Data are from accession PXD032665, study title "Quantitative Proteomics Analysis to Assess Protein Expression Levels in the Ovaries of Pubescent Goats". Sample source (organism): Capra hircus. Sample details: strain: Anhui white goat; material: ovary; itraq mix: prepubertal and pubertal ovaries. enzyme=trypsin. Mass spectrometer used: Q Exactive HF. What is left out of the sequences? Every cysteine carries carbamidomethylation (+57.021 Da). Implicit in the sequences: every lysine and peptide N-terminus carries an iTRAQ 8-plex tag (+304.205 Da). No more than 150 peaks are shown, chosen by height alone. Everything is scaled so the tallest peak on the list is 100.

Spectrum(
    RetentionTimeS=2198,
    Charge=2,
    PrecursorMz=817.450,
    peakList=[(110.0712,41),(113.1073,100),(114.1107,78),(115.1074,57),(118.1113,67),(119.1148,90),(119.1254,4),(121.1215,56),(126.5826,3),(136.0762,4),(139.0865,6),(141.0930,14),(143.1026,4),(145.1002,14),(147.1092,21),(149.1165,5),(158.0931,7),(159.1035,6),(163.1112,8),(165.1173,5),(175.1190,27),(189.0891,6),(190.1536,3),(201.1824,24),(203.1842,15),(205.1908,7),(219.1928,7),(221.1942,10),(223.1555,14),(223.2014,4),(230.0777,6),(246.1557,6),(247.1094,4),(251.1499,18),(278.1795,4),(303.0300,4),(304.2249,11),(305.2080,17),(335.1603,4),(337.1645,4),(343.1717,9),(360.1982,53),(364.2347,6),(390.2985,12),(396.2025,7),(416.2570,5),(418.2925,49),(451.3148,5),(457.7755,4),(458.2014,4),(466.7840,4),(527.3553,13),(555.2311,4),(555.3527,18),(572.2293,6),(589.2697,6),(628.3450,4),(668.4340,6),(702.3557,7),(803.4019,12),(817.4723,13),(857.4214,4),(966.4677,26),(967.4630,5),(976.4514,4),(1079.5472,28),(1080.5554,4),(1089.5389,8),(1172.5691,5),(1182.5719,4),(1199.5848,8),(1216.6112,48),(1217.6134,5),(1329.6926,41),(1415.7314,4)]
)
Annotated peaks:
110.0712 imm H
113.1073 tag reporter
114.1107 tag reporter
115.1074 tag reporter
118.1113 tag reporter
119.1148 tag reporter
121.1215 tag reporter
136.0762 imm Y
158.0931 y1-NH3
175.1190 y1
223.1555 int HL-CO
230.0777 int ND
246.1557 y2
251.1499 int HL
343.1717 y3-NH3
360.1982 y3
390.2985 a1
418.2925 b1
457.7755 b5-H2O++
458.2014 y4-NH3
466.7840 b5++
527.3553 a2
555.3527 b2
589.2697 y5
668.4340 b3
702.3557 y6
803.4019 y7
966.4677 y8
967.4630 y8 13C
1079.5472 y9
1080.5554 y9 13C
1199.5848 y10-NH3
1216.6112 y10
1217.6134 y10 13C
Sequence: IHLYTLNDNAR
Reliability: 99%
Alternative assignments: none found
PTMs: only the fixed ones | Formula: C65[13C]7H116N21[15N]O21 | Matched intensity: 73% | Cleavages seen: 9 of 10 | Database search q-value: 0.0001 | Protein's organism: Capra hircus | Order not fixed by the main ion series: N7-D8